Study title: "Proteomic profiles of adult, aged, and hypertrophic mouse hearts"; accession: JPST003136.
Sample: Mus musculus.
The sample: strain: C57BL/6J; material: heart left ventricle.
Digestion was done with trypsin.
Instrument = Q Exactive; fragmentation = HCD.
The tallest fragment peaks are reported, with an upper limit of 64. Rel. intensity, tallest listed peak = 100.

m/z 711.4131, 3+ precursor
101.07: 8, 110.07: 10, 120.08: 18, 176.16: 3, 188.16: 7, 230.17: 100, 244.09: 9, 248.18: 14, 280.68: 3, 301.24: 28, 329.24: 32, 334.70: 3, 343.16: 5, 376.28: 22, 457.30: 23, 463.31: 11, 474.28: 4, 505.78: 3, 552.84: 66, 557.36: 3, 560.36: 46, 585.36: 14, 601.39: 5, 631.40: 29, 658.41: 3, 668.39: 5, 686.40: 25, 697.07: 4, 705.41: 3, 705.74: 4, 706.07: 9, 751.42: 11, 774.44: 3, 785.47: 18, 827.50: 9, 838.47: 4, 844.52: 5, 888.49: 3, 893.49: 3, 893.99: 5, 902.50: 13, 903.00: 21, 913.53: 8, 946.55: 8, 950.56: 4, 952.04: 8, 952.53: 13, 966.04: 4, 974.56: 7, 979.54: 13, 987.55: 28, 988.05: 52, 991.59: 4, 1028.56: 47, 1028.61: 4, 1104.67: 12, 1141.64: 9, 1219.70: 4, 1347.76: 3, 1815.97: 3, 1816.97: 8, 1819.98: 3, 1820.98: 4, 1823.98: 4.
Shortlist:
1) (tmt)-VQQTVQDLFGRAPSK(tmt) - very strong, 99%
Modified residues: a TMT 6/10/11-plex tag on the N-terminus and a TMT 6/10/11-plex tag on K15; Intensity explained: 76%; Backbone bonds with an ion: 13 of 14; From protein: Stress-70 protein, mitochondrial (Hspa9, P38647); Position in protein: 395-409; Species: Mus musculus; Measured neutral mass: 2131.217 Da
Ion assignments: immonium Q 101.07 | immonium F 120.08 | whole tag 230.17 | int. QD 244.09 | y3++ 280.68 | a1 301.24 | b1 329.24 | int. VQD 343.16 | y1 376.28 | b2 457.30 | y2 463.31 | int. LFGR 474.28 | y8++ 552.84 | a3 557.36 | y3 560.36 | b3 585.36 | y4 631.40 | a4 658.41 | b4-H2O 668.39 | b4 686.40 | prec-H2O+++ 705.41 | prec-NH3+++ 705.74 | prec-NH3+++ isotope 706.07 | b11++ 751.42 | y12++ 774.44 | b5 785.47 | y6-NH3 827.50 | y13++ 838.47 | y6 844.52 | y14-H2O++ 893.49 | y14-NH3++ 893.99 | y14++ 902.50 | y14++ isotope 903.00 | b6 913.53 | y7-NH3 974.56 | y7 991.59 | b7 1028.56 | y8 1104.67 | b8 1141.64 | y9 1219.70 | y10 1347.76